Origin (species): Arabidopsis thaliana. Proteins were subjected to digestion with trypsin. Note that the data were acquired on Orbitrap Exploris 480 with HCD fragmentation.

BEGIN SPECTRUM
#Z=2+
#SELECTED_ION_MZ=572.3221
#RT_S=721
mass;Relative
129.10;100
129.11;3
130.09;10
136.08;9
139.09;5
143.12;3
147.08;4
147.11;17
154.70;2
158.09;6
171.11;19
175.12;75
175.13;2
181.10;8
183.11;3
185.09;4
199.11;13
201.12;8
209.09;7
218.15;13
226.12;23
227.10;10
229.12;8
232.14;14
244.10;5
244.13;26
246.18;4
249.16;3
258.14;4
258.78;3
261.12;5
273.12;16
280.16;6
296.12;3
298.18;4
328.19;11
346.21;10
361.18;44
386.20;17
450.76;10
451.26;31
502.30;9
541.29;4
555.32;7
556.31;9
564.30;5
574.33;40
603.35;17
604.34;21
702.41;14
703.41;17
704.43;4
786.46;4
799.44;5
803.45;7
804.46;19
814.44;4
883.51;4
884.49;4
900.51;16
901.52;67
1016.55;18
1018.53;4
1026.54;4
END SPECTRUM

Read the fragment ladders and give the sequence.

Neutral precursor mass: 1142.630 Da, from m/z 572.3221 at charge 2+.

y series, read from the C-terminus, beginning at water plus a proton (19.018):
y1 147.11: +128.09 = K
y2 218.15: +71.04 = A
y3 346.21: +128.06 = Q
y? 502.30: +156.09 = perhaps R, or G + V (order unknown)
y? 603.35: +101.05 = T
y? 702.41: +99.06 = V
y? 803.45: +101.04 = T
y? 900.51: +97.06 = P
Last y -> MH+ (whole peptide): 243.13 = perhaps D + K, or R + S (order unknown)

From the N-terminus, the b series, with one proton (1.007) as its origin:
b2 244.13: +243.12 = perhaps D + K, or R + S (order unknown)
b? 541.29: +297.16 = a stretch that the mass alone does not identify

Partial sequence: {243.12}PTVT{156.09}QAK.

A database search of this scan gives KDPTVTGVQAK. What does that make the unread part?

243.12 = KD (calculated 243.122)
156.09 = GV (calculated 156.090)
Whole peptide: calculated 1142.630 Da, measured 1142.630.

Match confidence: almost certain
Marked peaks:
y1-H2O 129.10
y1-NH3 130.09
y1 147.11
y2-NH3 201.12
y2 218.15
b2-H2O 226.12
b2-NH3 227.10
b2 244.13
internal VTG 258.14
internal PTV-H2O 280.16
internal PTV 298.18
y3 346.21
internal TGVQ 386.20
y9 2+ 450.76
y5 502.30
b5 541.29
y6 603.35
y7 702.41
y8 803.45
y9 900.51